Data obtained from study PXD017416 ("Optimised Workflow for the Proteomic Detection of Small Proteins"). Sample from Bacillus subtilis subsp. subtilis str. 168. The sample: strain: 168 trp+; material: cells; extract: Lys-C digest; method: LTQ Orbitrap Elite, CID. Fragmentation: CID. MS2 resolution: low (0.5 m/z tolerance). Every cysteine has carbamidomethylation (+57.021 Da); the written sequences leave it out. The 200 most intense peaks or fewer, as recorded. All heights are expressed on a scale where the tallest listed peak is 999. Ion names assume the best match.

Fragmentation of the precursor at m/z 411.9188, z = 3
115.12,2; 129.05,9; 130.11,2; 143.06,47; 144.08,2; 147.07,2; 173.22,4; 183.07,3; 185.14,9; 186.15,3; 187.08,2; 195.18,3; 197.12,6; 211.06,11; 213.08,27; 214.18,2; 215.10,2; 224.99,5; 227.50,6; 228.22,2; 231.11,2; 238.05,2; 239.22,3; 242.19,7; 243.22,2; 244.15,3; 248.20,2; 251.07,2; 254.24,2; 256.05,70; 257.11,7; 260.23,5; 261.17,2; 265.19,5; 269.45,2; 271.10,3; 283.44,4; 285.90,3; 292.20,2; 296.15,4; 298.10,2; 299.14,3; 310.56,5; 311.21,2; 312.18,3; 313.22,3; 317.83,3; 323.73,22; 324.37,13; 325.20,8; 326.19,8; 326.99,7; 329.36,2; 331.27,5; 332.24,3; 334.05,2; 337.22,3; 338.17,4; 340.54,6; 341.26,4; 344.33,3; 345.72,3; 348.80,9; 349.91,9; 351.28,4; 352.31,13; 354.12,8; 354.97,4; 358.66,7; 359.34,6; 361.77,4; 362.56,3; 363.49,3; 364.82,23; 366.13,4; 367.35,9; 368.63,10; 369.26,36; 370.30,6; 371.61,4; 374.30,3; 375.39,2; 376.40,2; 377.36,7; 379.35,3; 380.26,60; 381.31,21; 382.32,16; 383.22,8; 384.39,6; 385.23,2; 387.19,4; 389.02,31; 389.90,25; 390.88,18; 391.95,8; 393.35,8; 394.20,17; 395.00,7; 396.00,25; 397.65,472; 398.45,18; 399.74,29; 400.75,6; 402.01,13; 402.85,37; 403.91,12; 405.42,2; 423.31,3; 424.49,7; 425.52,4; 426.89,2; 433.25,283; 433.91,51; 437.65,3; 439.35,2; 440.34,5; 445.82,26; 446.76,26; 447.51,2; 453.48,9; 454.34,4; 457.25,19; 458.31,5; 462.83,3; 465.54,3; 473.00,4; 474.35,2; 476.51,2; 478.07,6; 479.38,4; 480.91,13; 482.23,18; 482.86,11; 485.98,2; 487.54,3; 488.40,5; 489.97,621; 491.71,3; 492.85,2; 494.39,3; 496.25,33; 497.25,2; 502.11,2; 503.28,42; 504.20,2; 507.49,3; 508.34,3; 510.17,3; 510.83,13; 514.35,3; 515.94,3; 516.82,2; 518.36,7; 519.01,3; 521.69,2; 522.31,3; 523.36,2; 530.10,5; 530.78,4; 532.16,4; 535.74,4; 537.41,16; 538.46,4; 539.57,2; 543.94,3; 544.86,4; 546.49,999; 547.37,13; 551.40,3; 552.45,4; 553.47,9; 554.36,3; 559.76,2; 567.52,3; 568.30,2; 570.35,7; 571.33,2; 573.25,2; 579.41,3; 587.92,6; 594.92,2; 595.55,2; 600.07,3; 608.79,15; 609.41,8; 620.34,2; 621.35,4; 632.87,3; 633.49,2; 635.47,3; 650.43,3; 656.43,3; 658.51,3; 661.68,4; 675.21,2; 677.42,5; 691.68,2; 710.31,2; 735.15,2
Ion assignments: 546.49: y10^2+, 489.97: y9^2+, 397.65: y7^2+, 433.25: y8^2+, 256.05: b2, 380.26: b7-18^2+, 143.06: b1, 369.26: b3, 323.73: b6-18^2+, 370.30: b3 M+1
Best match: (+43.01)-VLLASHLGRPK (0.80)